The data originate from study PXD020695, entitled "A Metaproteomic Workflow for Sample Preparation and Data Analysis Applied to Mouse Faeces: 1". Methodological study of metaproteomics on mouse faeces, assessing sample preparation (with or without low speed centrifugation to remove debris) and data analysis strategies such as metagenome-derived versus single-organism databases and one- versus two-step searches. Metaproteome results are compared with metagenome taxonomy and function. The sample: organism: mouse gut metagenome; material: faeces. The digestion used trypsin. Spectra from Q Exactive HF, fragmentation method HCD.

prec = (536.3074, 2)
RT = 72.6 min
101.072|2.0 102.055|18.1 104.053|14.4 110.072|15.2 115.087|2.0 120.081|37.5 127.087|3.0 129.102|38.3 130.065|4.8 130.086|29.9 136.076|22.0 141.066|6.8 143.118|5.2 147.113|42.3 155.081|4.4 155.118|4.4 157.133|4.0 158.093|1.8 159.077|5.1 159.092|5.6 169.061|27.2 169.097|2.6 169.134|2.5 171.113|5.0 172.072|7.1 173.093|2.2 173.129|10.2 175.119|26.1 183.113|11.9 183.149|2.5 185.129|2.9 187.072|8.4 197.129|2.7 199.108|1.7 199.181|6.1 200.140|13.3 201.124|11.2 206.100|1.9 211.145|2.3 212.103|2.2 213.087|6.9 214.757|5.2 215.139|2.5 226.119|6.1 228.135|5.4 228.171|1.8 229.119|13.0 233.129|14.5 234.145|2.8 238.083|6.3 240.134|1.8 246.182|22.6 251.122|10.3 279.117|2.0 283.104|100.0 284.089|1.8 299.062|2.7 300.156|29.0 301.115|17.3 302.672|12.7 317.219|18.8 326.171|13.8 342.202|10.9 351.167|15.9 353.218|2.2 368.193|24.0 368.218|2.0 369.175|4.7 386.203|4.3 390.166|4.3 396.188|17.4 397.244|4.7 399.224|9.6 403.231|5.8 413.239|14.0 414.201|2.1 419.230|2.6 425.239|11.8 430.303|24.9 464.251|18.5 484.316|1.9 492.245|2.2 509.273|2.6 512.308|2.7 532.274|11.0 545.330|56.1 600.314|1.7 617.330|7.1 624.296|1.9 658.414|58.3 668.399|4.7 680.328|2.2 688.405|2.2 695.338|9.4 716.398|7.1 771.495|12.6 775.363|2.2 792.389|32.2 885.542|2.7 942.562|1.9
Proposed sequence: EGNLLDLAVK
Reliability: firm
Not ruled out: none
Calculated monoisotopic mass: 1070.5972 Da | Mass error: +2.9 ppm | Matched intensity: 58% | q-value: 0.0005 | Precursor neutral mass: 1070.600 Da | Residues whose order the peaks leave open: none
Explained peaks: 147.113 -> y1, 246.182 -> y2, 317.219 -> y3, 430.303 -> y4, 545.330 -> y5, 658.414 -> y6, 771.495 -> y7, 885.542 -> y8, 942.562 -> y9, 187.072 -> b2, 301.115 -> b3, 414.201 -> b4, 129.102 -> y1-H2O, 130.086 -> y1-NH3, 228.171 -> y2-H2O, 169.061 -> b2-H2O, 283.104 -> b3-H2O, 284.089 -> b3-NH3, 396.188 -> b4-H2O, 509.273 -> b5-H2O, 624.296 -> b6-H2O, 102.055 -> a1, 159.077 -> a2, 386.203 -> a4, 143.118 -> internal-AV-CO, 157.133 -> internal-LA-CO, 171.113 -> internal-AV, 172.072 -> internal-GN, 185.129 -> internal-LA, 200.140 -> internal-NL-CO, 201.124 -> internal-LD-CO, 228.135 -> internal-NL, 229.119 -> internal-LD, 300.156 -> internal-DLA, 342.202 -> internal-LLD, 399.224 -> internal-DLAV, 413.239 -> internal-LDLA